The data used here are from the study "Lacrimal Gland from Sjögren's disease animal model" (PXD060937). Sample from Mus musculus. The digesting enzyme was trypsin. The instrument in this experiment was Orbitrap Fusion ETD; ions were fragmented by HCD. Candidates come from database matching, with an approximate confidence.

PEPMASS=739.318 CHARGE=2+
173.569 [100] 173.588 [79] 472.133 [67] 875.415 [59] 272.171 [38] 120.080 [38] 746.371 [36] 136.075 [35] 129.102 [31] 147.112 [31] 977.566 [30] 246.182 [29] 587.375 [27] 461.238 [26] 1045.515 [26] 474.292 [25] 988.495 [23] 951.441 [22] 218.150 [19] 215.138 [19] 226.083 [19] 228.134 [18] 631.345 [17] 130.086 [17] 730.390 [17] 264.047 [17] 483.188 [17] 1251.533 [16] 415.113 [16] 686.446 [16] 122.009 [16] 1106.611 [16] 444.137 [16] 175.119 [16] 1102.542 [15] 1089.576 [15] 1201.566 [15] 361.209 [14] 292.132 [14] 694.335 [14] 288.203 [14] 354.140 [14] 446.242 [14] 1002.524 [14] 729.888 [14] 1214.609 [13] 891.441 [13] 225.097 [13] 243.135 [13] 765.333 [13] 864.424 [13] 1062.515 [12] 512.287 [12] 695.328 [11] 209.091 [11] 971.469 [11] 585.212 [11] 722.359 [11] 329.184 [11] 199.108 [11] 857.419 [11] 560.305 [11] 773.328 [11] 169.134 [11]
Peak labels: 147.112 = y1, 218.150 = y2, 461.238 = y4, 560.305 = y5, 631.345 = y6, 746.371 = y7, 875.415 = y8, 988.495 = y9, 1045.515 = y10, 1102.542 = y11, 1251.533 = y12, 129.102 = y1-H2O, 130.086 = y1-NH3, 329.184 = y3-H2O, 971.469 = y9-NH3, 209.091 = b2-H2O, 415.113 = b4-H2O, 472.133 = b5-H2O, 585.212 = b6-H2O, 199.108 = a2, 228.134 = int. GGL, 264.047 = int. C(mmts)GG
Peptide matches:
  EPC(mmts)GGLEDAVNEAK: firm, 99%
PTMs: methylthio (MMTS) blocking on C3
Molecular formula: C59H96N16O24S2
Intensity explained: 37%
Bonds covered: 11 of 13
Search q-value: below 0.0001
Protein match: Collagen alpha-1(VI) chain (Col6a1, Q04857)
Taxon: Mus musculus
Observed mass: 1476.621 Da